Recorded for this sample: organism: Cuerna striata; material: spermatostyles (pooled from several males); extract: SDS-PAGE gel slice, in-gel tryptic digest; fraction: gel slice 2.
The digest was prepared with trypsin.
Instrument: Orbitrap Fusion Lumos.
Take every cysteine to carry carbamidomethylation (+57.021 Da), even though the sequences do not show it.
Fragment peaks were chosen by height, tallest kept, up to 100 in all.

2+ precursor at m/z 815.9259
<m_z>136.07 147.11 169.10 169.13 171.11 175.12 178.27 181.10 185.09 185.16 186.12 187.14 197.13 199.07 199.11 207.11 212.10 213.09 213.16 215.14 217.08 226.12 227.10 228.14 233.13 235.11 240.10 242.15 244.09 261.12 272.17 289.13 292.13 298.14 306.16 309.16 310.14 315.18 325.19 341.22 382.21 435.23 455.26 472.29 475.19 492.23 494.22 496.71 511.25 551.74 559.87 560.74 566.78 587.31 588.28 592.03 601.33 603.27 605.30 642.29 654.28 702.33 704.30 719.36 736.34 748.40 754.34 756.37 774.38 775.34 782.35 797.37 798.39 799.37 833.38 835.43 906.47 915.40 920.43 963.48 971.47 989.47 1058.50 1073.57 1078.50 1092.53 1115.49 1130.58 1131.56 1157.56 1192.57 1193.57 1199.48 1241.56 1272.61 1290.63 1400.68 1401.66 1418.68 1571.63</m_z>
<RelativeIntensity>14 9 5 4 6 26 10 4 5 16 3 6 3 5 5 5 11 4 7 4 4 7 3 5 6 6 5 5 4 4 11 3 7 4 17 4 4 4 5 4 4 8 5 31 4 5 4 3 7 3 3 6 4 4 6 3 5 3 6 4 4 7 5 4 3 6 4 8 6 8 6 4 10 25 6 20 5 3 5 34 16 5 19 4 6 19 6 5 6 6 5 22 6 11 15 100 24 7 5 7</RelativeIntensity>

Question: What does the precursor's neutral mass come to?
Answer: Take the m/z, subtract 1.00728, multiply what remains by 2, and you get 1629.837 Da.

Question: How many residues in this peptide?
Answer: Length: 15 residues.

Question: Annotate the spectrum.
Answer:
| m/z | ion |
|---|---|
| 175.12 | y1 +R |
| 472.29 | y4 +PSL |
| 601.33 | y5 +E |
| 748.40 | y6 +F |
| 835.43 | y7 +S |
| 906.47 | y8 +A |
| 963.48 | y9 +G |
| 1092.53 | y10 +E |
| 1193.57 | y11 +T |
| 1290.63 | y12 +P |
| 1418.68 | y13 +Q |
| 213.16 | b2 +IV |
| 341.22 | b3 +Q |
| 455.26 | y4-NH3 |
| 588.28 | y11-H2O++ |
| 1272.61 | y12-H2O |
| 1400.68 | y13-H2O |
| 1401.66 | y13-NH3 |
| 185.16 | a2 |
| 171.11 | internal-PT-CO |
| 181.10 | internal-PT-H2O |
| 185.09 | internal-PS |
| 199.11 | internal-PT |
| 207.11 | internal-SF-CO |
| 226.12 | internal-QP |
| 227.10 | internal-EP |
| 228.14 | internal-VQ |
| 235.11 | internal-SF |
| 325.19 | internal-VQP |

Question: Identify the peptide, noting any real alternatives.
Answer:
1. IVQPTEGASFEPSLR | 0.99

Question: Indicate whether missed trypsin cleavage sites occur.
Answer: Missed cleavages: none.